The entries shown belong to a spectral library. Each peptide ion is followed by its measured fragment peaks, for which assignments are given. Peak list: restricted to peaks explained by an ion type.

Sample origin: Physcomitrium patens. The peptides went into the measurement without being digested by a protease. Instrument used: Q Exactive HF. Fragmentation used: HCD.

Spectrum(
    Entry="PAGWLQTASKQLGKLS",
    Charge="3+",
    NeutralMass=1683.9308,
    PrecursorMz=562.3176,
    mz=np.array([141.102, 159.091, 169.097, 219.134, 226.118, 315.145, 384.203, 404.250, 412.198, 525.283, 556.315, 556.647, 628.369, 637.378, 637.880, 733.912, 758.921, 794.446, 860.521, 931.558, 1032.606, 1160.662]),
    relInt=np.array([7595, 1812, 6510, 2696, 2904, 1956, 3642, 2087, 3569, 4151, 1931, 3308, 2561, 2696, 2864, 3433, 9999, 7996, 2982, 2788, 4560, 1800]),
    ion=["a2", "imm(W)", "b2", "y2", "b3", "int AGW", "a4", "y4", "b4", "b5", "parent-H2O^3+", "parent-NH3^3+", "y6-NH3", "y12^2+", "y12^2+ 13C", "b14^2+", "y14^2+", "y15^2+", "y8", "y9", "y10", "y11"]
)
Est. probability: 0.99

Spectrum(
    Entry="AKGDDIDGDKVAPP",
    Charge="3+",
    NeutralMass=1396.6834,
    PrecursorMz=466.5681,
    mz=np.array([169.097, 183.113, 200.139, 213.123, 284.161, 288.083, 372.188, 400.219, 401.166, 416.179, 469.204, 487.215, 499.234, 548.767, 557.772, 572.304, 582.287, 584.285, 593.291, 600.299, 641.818, 683.371, 715.326, 798.397, 869.361, 887.374, 1015.466]),
    relInt=np.array([418, 362, 1814, 9999, 483, 503, 1181, 573, 341, 429, 707, 4650, 438, 1593, 1586, 456, 341, 610, 3547, 1379, 404, 512, 1076, 770, 467, 1961, 923]),
    ion=["int AP", "b2-NH3", "b2", "y2", "y3", "int GDD", "b4", "int GDKV", "int GDDI", "int KGDD", "b5-H2O", "b5", "b10-H2O^2+", "b11-H2O^2+", "b11^2+", "a6", "b6-H2O", "b12-H2O^2+", "b12^2+", "b6", "b13^2+", "y7", "b7", "y8", "b9-H2O", "b9", "b10"]
)
Est. probability: 0.99

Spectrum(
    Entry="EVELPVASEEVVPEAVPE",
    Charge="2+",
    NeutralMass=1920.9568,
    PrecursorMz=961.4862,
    mz=np.array([169.134, 197.128, 201.124, 227.103, 229.118, 243.134, 245.113, 268.166, 280.130, 298.140, 326.172, 340.151, 344.182, 358.162, 397.209, 471.245, 613.285, 641.317, 649.357, 667.367, 738.405, 740.385, 825.437, 936.468, 954.479, 1065.515, 1083.525, 1164.584, 1182.592, 1263.651, 1281.661, 1578.796, 1677.864]),
    relInt=np.array([149, 189, 145, 814, 260, 151, 9999, 186, 193, 1376, 185, 224, 180, 578, 1484, 387, 540, 726, 152, 207, 347, 311, 376, 203, 634, 227, 752, 220, 1371, 305, 1615, 267, 321]),
    ion=["int PV-CO", "int PV", "a2", "y2-H2O", "b2", "int EL", "y2", "int PVA", "int PEA-H2O", "int PEA", "y3-H2O", "b3-H2O", "y3", "b3", "y4-H2O", "b4", "int PVASEE", "y6", "b6-H2O", "b6", "b7", "y7", "b8", "b9-H2O", "b9", "b10-H2O", "b10", "b11-H2O", "b11", "b12-H2O", "b12", "b15", "b16"]
)
Est. probability: 0.99

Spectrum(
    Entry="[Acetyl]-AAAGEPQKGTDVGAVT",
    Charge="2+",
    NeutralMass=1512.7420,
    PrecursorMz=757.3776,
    mz=np.array([185.092, 219.134, 228.134, 256.129, 313.151, 442.194, 534.753, 584.287, 612.798, 1040.503, 1068.497, 1072.564, 1224.590, 1295.623]),
    relInt=np.array([6176, 5255, 3888, 9999, 7453, 6101, 4697, 2455, 6864, 2525, 9657, 4930, 3172, 5378]),
    ion=["b2", "y2", "a3", "b3", "b4", "b5", "b11^2+", "b12^2+", "b13^2+", "a11", "b11", "y11", "b13", "b14"]
)
Est. probability: 0.99